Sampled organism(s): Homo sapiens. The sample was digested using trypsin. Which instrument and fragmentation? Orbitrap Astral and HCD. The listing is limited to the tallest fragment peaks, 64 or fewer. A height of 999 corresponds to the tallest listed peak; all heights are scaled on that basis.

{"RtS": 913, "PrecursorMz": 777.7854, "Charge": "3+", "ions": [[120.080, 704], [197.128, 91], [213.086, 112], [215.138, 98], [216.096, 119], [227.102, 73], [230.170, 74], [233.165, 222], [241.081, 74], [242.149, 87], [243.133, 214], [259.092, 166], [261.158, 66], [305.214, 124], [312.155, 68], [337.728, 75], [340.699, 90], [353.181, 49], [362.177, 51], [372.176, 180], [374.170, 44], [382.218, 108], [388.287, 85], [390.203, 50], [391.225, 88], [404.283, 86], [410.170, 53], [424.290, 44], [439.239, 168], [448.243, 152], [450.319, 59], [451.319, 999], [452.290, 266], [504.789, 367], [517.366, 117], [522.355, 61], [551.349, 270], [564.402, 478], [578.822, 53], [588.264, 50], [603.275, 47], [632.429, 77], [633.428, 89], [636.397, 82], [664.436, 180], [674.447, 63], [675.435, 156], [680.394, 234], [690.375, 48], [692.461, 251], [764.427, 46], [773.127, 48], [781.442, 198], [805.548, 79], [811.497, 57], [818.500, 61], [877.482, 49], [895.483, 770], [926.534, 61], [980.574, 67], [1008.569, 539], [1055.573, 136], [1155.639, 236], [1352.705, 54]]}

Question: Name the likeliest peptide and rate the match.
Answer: (tmtpro)-FVETNLFLEEIQIK(tmtpro)
Confidence: 99%

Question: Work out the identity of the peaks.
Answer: y1+ +K(tmtpro) 451.32, y2+ +I 564.40, y3+ +Q 692.46, y4+ +I 805.55, b2+ +(tmtpro)-FV 551.35, b3+ +E 680.39, b4+ +T 781.44, b5+ +N 895.48, b6+ +L 1008.57, b7+ +F 1155.64, y3-NH3+ 675.44, b5-H2O+ 877.48, a1+ 424.29, a6+ 980.57, internal LE-CO 215.14, internal TN 216.10, internal LF-CO 233.17, internal EE-H2O 241.08, internal IQ 242.15, internal LE 243.13, internal EE 259.09, internal LF 261.16, internal LEE 372.18, internal FLE 390.20, immonium F 120.08, cleaved tag 305.21

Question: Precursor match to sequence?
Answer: The computed m/z is 777.7867; the error is therefore -1.7 ppm.